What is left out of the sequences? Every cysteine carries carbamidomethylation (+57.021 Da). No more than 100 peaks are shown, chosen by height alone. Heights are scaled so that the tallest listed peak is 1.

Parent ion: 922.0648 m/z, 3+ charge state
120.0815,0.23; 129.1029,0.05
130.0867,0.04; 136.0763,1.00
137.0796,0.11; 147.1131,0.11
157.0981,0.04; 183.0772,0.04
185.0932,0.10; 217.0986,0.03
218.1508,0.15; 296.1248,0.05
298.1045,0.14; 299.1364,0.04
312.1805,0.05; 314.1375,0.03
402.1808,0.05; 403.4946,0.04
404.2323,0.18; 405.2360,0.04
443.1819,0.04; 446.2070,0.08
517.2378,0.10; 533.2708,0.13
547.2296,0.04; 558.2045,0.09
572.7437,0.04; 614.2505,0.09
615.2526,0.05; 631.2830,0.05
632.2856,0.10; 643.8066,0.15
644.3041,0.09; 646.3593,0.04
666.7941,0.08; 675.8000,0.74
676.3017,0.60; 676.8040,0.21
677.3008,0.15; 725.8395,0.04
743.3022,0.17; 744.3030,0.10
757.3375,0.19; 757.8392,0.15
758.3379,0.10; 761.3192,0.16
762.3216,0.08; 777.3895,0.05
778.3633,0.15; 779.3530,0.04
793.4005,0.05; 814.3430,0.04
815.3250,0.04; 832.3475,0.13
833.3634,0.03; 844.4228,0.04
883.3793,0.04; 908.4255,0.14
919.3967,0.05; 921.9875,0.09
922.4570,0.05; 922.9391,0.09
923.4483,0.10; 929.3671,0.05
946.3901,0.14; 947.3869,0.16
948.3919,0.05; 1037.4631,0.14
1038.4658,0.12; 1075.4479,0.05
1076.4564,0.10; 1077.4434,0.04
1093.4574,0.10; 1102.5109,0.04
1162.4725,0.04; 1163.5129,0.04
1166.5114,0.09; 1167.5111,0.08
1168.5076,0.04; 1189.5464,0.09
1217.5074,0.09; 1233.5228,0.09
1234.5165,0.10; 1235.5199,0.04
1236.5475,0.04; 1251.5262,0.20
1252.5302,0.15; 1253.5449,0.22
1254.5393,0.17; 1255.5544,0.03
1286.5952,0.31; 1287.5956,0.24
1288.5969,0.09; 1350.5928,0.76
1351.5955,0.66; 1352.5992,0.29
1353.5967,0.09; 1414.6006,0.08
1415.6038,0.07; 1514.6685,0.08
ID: EADPSNFANFSAYPSEEDM(+15.99)IEWAK, probability 0.99
Calculated mass: 2763.1646 Da; Precursor mass error: +2.9 ppm; Cleavages seen: 17 of 23; Protein match: Epidermal growth factor receptor substrate 15 (EPS15, P42566); Location: 837-860; Protein's organism: Homo sapiens; Measured neutral mass: 2763.173 Da; Residues the ladder does not order: E1-N6, S11-A12
Fragment assignments: 147.1131 y1, 218.1508 y2, 404.2323 y3, 533.2708 y4, 646.3593 y5, 793.4005 y6, 908.4255 y7, 1037.4631 y8, 1166.5114 y9, 1253.5449 y10, 1350.5928 y11, 675.8000 y11++, 757.3375 y12++, 614.2505 b6, 761.3192 b7, 832.3475 b8, 946.3901 b9, 1093.4574 b10, 1251.5262 b12, 1414.6006 b13, 129.1029 y1-H2O, 130.0867 y1-NH3, 844.4228 y7-CH4SO, 446.2070 y7-NH3++, 1102.5109 y9-CH4SO, 1189.5464 y10-CH4SO, 1286.5952 y11-CH4SO, 643.8066 y11-CH4SO++, 666.7941 y11-H2O++, 183.0772 b2-H2O, 298.1045 b3-H2O, 743.3022 b7-H2O, 814.3430 b8-H2O, 815.3250 b8-NH3, 929.3671 b9-NH3, 1075.4479 b10-H2O, 1076.4564 b10-NH3, 1162.4725 b11-H2O, 1233.5228 b12-H2O, 1234.5165 b12-NH3, 157.0981 PS-CO internal, 185.0932 PS internal, 296.1248 PSE-H2O internal, 299.1364 PSN internal, 314.1375 PSE internal, 443.1819 PSEE internal, 558.2045 PSEED internal, 631.2830 PSNFAN internal, 120.0815 imm. F, 136.0763 imm. Y, 137.0796 imm. Y isotope, 405.2360 y3 isotope, 615.2526 b6 isotope, 644.3041 y11-CH4SO++ isotope, 676.3017 y11++ isotope, 676.8040 y11++ 2nd isotope, 677.3008 y11++ 3rd isotope, 744.3030 b7-H2O isotope, 757.8392 y12++ isotope, 758.3379 y12++ 2nd isotope, 762.3216 b7 isotope, 947.3869 b9 isotope, 948.3919 b9 2nd isotope, 1038.4658 y8 isotope, 1167.5111 y9 isotope, 1168.5076 y9 2nd isotope, 1235.5199 b12-NH3 isotope, 1252.5302 b12 isotope, 1254.5393 y10 isotope, 1287.5956 y11-CH4SO isotope, 1288.5969 y11-CH4SO 2nd isotope, 1351.5955 y11 isotope, 1352.5992 y11 2nd isotope, 1353.5967 y11 3rd isotope, 1415.6038 b13 isotope

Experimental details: Organism: Homo sapiens. Enzyme used for proteolysis: trypsin. Fragmentation technique: HCD.